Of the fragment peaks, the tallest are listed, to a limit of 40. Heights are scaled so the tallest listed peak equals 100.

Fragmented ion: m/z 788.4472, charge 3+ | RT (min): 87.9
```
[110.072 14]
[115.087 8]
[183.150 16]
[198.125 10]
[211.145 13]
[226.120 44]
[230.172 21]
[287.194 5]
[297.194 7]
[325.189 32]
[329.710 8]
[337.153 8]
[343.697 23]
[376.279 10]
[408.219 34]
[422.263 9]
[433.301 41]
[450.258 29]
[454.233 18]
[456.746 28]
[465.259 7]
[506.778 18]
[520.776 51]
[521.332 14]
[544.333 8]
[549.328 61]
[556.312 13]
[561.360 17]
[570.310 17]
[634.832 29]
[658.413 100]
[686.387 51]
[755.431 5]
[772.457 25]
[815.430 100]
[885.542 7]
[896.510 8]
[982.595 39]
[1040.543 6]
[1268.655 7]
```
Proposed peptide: (+229.16)-GYVHEPQVELPLNPQGK(+229.16)
Certainty: 0.99
Other contenders: none
Modifications: a TMT 6/10/11-plex tag on the N-terminus and a TMT 6/10/11-plex tag on K17 | Elemental formula: C102[13C]8H173N25[15N]2O30 | Error: +6.2 ppm | Bonds covered: 16 of 16 | Source protein: 33 kDa chaperonin (hslO, B8FS68) | Protein positions: 92-108 | Order not fixed by the main ion series: none
Peak identities: H immonium = 110.07, LP-CO internal = 183.15, PQ-CO internal = 198.13, LP internal = 211.15, PQ internal = 226.12, tag ion = 230.17, b1 = 287.19, PQV internal = 325.19, y4++ = 329.71, b4++ = 343.70, y1 = 376.28, b5++ = 408.22, a2 = 422.26, y2 = 433.30, b2 = 450.26, EPQV internal = 454.23, b6++ = 456.75, b7++ = 520.78, a3 = 521.33, y3-NH3 = 544.33, b3 = 549.33, y3 = 561.36, b8++ = 570.31, b9++ = 634.83, y4 = 658.41, b4 = 686.39, y5-NH3 = 755.43, y5 = 772.46, b5 = 815.43, y6 = 885.54, y7 = 982.60, b7 = 1040.54, b9 = 1268.66

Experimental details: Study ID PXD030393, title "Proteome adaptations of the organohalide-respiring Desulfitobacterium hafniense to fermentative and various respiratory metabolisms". organism=Desulfitobacterium hafniense DCB-2. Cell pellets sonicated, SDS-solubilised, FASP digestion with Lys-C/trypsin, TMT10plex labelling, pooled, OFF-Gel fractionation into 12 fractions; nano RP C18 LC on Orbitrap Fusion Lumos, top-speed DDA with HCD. Peptides were produced with trypsin as the protease. The measurements used Orbitrap Fusion Lumos as the mass spectrometer and HCD for fragmentation.